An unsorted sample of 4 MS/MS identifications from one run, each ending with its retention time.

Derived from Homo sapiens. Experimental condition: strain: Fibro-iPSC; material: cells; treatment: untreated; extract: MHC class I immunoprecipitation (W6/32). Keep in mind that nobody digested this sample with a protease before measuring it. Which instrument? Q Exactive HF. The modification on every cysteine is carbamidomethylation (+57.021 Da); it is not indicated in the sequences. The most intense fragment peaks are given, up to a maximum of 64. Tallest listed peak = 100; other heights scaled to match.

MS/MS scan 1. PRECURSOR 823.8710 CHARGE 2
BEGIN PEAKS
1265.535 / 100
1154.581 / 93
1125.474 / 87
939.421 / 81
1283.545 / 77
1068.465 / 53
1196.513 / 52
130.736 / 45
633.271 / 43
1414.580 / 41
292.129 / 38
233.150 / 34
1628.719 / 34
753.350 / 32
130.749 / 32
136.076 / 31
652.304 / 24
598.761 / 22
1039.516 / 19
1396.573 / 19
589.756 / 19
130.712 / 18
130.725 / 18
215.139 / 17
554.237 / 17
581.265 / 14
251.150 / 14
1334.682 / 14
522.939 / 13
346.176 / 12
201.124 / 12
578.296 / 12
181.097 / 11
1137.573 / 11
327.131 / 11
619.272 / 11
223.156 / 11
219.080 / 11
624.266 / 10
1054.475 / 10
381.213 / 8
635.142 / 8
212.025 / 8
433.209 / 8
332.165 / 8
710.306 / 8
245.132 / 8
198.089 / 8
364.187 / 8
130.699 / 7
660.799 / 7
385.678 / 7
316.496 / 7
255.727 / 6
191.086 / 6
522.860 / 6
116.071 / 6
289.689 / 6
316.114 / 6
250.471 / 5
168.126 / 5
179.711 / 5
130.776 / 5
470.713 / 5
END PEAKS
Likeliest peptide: HISQDATGEEGASMLT (0.99)
Labelled peaks: y2 233.150; y3 364.187; y14 1396.573; b2 251.150; b5 581.265; b6 652.304; b7 753.350; b9 939.421; b10 1068.465; b11 1125.474; b12 1196.513; b12 2+ 598.761; b13 1283.545; b14 1414.580; y2-H2O 215.139; y3-H2O 346.176; y4-H2O 433.209; b11-H2O 2+ 554.237; b12-H2O 2+ 589.756; b13-H2O 1265.535; b13-H2O 2+ 633.271; a2 223.156; int. SM-CO 191.086; int. IS 201.124; int. SM 219.080; int. ML 245.132; int. GEE 316.114; int. SML 332.165
RT (min): 46.7

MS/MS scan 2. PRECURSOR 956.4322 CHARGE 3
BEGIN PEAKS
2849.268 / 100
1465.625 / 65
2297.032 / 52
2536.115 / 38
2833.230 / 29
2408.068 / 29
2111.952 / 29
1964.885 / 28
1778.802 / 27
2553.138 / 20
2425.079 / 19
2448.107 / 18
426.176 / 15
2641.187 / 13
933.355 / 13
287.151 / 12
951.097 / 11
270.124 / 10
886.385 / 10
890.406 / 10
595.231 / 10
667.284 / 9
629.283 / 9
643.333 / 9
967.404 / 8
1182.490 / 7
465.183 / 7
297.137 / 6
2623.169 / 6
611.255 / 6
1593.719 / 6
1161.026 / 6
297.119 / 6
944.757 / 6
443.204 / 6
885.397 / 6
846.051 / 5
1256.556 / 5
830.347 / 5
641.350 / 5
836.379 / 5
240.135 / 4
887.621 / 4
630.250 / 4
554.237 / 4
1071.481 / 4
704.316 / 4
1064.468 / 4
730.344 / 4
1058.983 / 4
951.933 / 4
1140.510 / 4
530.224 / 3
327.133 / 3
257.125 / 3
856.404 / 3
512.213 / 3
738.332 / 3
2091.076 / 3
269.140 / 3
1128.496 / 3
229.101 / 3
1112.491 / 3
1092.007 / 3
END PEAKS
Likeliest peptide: QWQQGQFWGQKPWSQHYHQGYY (0.99)
Labelled peaks: y4 530.224; y5 667.284; y6 830.347; y7 967.404; y9 1182.490; y11 1465.625; y12 1593.719; y14 1778.802; y15 1964.885; y16 2111.952; y18 2297.032; y19 2425.079; y20 2553.138; b3 443.204; y2-H2O 327.133; y4-H2O 512.213; y18-NH3 2+ 1140.510; y19-NH3 2408.068; y20-NH3 2536.115; b2-H2O 297.137; b3-NH3 426.176; b4-NH3 554.237; b5-NH3 611.255; b6-H2O 738.332; b7-H2O 885.397; b7-NH3 886.385; b8-H2O 1071.481; b9-H2O 1128.496; b10-H2O 1256.556; b17-H2O 2+ 1092.007; b18-NH3 2+ 1161.026; b19-H2O 2448.107; a2 287.151; int. QQ 257.125
RT (min): 67.5

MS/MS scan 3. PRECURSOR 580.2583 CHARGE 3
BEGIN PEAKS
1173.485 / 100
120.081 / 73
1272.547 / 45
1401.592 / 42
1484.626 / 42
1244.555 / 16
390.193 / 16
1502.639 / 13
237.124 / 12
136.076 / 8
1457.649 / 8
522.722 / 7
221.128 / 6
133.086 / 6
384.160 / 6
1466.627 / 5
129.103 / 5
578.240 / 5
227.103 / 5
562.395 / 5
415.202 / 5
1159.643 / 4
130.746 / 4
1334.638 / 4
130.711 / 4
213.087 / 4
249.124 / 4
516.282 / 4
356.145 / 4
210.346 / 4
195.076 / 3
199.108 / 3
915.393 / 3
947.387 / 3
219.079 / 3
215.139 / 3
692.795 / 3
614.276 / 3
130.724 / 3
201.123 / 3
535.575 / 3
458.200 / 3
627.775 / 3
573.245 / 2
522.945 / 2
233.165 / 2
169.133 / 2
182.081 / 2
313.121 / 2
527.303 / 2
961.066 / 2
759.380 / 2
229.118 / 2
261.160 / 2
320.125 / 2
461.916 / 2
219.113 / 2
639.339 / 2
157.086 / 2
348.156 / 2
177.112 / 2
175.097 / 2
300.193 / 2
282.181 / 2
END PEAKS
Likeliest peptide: PEEVHHGEEEVETFA (0.99)
Labelled peaks: y2 237.124; b2 227.103; b3 356.145; b8 915.393; b8 2+ 458.200; b9 2+ 522.722; b10 1173.485; b11 1272.547; b12 1401.592; b13 1502.639; y2-H2O 219.113; b10-H2O 2+ 578.240; b11-H2O 2+ 627.775; b13-H2O 1484.626; a2 199.108; a11 1244.555; int. EV-CO 201.123; int. TF-CO 221.128; int. EV 229.118; int. TF 249.124; imm. F 120.081
RT (min): 47.1

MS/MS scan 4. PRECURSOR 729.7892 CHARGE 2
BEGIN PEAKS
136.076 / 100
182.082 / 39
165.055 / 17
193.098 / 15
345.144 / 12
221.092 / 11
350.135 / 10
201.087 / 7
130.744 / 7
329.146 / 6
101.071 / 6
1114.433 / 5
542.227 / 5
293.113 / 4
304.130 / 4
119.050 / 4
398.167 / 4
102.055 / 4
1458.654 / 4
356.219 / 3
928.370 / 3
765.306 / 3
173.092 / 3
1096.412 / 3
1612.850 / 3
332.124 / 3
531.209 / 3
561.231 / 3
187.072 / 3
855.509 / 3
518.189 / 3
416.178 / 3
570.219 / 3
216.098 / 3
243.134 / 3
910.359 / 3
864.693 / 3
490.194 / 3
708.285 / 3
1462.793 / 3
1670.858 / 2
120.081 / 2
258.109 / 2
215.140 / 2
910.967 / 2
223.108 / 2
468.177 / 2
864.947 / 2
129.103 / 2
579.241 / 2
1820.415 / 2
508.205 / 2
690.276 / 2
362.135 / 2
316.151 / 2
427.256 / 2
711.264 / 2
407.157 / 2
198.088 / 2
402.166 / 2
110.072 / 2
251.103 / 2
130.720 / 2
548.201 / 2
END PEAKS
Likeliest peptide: AEQSYEGYEGYY (0.99)
Labelled peaks: y1 182.082; y2 345.144; y3 402.166; y4 531.209; b2 201.087; b3 329.146; b4 416.178; b5 579.241; b6 708.285; b7 765.306; b8 928.370; b10 1114.433; b4-H2O 398.167; b5-H2O 561.231; b6-H2O 690.276; b8-H2O 910.359; a2 173.092; int. EG 187.072; int. GY-CO 193.098; int. QS-H2O 198.088; int. QS 216.098; int. GY 221.092; int. SY-CO 223.108; int. SY 251.103; int. EQ 258.109; int. YE 293.113; int. YEG-H2O 332.124; int. YEG 350.135; int. GYEG 407.157; int. EQSY 508.205; imm. Q 101.071; imm. E 102.055; imm. Y 136.076
RT (min): 54.1